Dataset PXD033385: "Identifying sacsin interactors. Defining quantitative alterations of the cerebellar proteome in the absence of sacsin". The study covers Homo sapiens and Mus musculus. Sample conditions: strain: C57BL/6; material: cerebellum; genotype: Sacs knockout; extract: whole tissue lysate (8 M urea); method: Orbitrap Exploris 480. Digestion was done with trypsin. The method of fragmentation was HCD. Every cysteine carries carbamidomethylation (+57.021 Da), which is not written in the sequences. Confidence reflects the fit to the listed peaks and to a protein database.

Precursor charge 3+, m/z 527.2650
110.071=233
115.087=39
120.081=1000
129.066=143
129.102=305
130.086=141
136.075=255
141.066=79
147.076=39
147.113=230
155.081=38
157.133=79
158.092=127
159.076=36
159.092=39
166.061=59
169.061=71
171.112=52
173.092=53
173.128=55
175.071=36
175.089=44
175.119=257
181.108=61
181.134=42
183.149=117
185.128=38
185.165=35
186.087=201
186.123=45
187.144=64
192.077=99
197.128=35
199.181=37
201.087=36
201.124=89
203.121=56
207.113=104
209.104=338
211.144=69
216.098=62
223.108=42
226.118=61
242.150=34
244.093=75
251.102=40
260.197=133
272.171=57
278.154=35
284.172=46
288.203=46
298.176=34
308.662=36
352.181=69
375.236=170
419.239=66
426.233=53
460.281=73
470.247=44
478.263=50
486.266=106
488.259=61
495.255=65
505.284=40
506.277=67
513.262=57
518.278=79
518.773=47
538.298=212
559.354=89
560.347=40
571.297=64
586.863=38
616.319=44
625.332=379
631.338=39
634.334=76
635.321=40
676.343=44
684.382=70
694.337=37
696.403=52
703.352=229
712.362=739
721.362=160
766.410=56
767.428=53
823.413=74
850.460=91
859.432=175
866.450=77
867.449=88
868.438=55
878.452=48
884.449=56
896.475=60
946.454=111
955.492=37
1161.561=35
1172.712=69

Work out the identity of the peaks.
- imm(F), 120.081
- y6, 712.362
- y5, 625.332
- b2, 209.104
- y1, 175.119
- imm(Y), 136.075
- imm(H), 110.071
- b13²⁺, 703.352
- y4, 538.298
- y7, 859.432
- y3, 375.236
- b7, 721.362
- y1-NH3, 158.092
- internal PL-CO, 183.149
- y8, 946.454
- internal LS, 201.124
- b6, 634.334
- internal PL, 211.144
- b7-H2O²⁺, 352.181
- b5, 506.277
- b4, 419.239
- internal SQ, 216.098
- a2, 181.108
- b5-H2O, 488.259
- b8, 868.438
- internal LS-CO, 173.128
- internal PLSQ, 426.233
- y2, 288.203
- b6-H2O, 616.319
- internal SY-CO, 223.108
- internal SY, 251.102
- internal SS-CO, 147.076
- b13-H2O²⁺, 694.337
- b6-H2O²⁺, 308.662
- internal SS, 175.071
- y10, 1161.561
- internal PLS, 298.176

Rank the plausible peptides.
AHPLSQSFSSYSIR, confident

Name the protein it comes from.
Tumor protein D52-like 2 (Tpd52l2, A2AUD5, Mus musculus), residues 160 to 173.